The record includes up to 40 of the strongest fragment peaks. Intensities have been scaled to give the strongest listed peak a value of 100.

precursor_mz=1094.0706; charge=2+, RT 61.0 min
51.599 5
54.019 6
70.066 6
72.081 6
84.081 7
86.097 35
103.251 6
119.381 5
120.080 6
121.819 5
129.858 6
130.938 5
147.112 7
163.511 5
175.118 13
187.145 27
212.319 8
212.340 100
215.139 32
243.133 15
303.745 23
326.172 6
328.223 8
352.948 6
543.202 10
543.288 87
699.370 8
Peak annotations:
175.118 y1 +R
543.288 y5
699.370 y7 +GV
215.139 b2 +TI
328.223 b3 +L
187.145 a2
243.133 internal LE
70.066 immonium P
72.081 immonium V
86.097 immonium L/I
120.080 immonium F
Hits: {"TILENTEFGLEIQGVPAAER": "fairly high"}
Monoisotopic mass: 2186.1219 Da
Bonds covered: 5 of 19

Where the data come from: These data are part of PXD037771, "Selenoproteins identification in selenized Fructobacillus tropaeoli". The sample material stems from Fructobacillus tropaeoli. Experimental condition: strain: CRL 2034; material: cell-free extract; medium: MRSf; time: 24 h growth; extract: size-exclusion chromatography selenium peak fraction, trypsin digest. Proteins were cut into peptides with trypsin. The instrument was Q Exactive HF, and the fragmentation method was HCD.